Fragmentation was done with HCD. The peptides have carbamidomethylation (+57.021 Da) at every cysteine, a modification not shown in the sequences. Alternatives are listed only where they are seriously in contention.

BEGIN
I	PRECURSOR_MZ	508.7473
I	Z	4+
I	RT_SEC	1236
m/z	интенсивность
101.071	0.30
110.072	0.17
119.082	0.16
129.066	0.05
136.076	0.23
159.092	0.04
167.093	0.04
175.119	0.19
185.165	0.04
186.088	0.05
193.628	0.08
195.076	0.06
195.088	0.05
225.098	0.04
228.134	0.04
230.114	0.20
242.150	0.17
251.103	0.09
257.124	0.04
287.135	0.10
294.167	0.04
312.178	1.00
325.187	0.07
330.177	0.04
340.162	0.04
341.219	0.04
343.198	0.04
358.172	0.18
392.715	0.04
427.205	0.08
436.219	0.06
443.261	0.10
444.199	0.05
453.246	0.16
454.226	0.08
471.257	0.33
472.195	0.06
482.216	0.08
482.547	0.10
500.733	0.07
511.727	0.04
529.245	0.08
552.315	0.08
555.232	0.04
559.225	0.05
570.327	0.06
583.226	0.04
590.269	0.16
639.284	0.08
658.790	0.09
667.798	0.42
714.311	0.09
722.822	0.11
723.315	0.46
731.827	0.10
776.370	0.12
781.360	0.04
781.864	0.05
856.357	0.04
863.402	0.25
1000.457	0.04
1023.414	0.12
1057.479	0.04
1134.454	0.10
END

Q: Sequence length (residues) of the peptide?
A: 19 residues in total.

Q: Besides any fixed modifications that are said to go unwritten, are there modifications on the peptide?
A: No modification to report.

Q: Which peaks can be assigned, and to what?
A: y1 = 175.119; y2 = 312.178; y3 = 427.205; y4 = 590.269; y6 = 776.370; y7 = 863.402; y8 = 1000.457; y8++ = 500.733; y9 = 1057.479; y9++ = 529.245; y11++ = 639.284; y12++ = 667.798; y13++ = 731.827; y14++ = 781.360; b2 = 230.114; b3 = 287.135; b4 = 358.172; b5 = 471.257; b6 = 570.327; y2-H2O = 294.167; y12-H2O++ = 658.790; y13-H2O++ = 722.822; y13-NH3++ = 723.315; b4-H2O = 340.162; b5-H2O = 453.246; b5-NH3 = 454.226; b6-H2O = 552.315; a4 = 330.177; a5 = 443.261; GA internal = 129.066; GH-CO internal = 167.093; QG internal = 186.088; GH internal = 195.088; HS internal = 225.098; VQ internal = 228.134; GAL internal = 242.150; QGA internal = 257.124; LVQ internal = 341.219; imm Q = 101.071; imm H = 110.072; imm Y = 136.076; y14++ 13C = 781.864

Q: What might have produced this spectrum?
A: TQGALVQGGYGHSSVYDHR (prob. 99%)